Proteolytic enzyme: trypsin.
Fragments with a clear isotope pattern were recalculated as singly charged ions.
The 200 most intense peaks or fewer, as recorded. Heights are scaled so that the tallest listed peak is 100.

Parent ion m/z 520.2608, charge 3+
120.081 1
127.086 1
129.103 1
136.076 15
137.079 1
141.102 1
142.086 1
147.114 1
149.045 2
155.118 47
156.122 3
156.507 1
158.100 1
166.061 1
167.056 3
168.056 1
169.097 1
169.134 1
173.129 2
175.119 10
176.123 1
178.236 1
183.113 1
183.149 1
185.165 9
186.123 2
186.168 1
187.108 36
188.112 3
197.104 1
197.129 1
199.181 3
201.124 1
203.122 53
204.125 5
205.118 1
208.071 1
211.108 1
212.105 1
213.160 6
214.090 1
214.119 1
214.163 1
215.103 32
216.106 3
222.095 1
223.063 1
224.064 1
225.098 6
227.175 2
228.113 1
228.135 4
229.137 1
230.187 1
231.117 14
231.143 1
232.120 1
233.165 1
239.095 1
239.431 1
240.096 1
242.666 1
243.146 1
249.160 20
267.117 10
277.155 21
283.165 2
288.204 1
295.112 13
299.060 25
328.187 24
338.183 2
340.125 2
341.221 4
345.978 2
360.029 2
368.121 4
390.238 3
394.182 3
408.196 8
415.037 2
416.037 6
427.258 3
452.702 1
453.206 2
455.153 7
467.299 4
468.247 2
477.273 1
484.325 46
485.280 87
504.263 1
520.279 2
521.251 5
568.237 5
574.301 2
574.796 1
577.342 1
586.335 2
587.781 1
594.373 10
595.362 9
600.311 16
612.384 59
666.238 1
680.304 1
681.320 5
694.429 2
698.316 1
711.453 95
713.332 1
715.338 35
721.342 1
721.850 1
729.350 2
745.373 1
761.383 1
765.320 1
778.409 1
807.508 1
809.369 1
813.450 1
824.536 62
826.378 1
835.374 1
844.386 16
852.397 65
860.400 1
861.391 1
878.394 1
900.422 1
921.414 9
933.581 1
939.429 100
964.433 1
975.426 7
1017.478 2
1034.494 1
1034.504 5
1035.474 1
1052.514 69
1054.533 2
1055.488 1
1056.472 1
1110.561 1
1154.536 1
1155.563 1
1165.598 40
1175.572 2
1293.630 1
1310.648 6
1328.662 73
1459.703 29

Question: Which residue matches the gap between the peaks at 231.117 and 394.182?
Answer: With a residue mass of 163.063, tyrosine (Y) matches the gap of 163.065.

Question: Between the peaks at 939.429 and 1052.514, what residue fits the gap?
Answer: Gap of 113.085 observed, consistent with residue mass 113.084 for leucine or isoleucine (L/I).

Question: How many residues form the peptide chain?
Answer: It has 13 residues.

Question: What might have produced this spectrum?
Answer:
1. VMYLLSHDDPNVR | 0.99

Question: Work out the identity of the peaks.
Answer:
imm Y 136.076
imm Y isotope 137.079
internal LS-CO 173.129
y1 175.119
y1 isotope 176.123
internal LS-H2O 183.113
internal NV-CO 186.123
internal SH-CO 197.104
internal LL-CO 199.181
internal LS 201.124
a2 203.122
a2 isotope 204.125
internal PN 212.105
internal NV 214.119
internal SH 225.098
internal LL 227.175
b2 231.117
b2 isotope 232.120
y4++ 243.146
internal YL-CO 249.160
internal MY-CO 267.117
internal YL 277.155
internal MY 295.112
internal LSH 338.183
internal SHD 340.125
internal HDD 368.121
internal YLL 390.238
b3 394.182
internal MYL 408.196
internal SHDD 455.153
internal YLLS 477.273
y4 485.280
y10-H2O++ 574.301
y5 600.311
y6-NH3 698.316
y6 715.338
y7-NH3 835.374
y7 852.397
y8-H2O 921.414
y8 939.429
y9-H2O 1034.504
y9 1052.514
y10 1165.598
y11-H2O 1310.648
y11 1328.662
y12 1459.703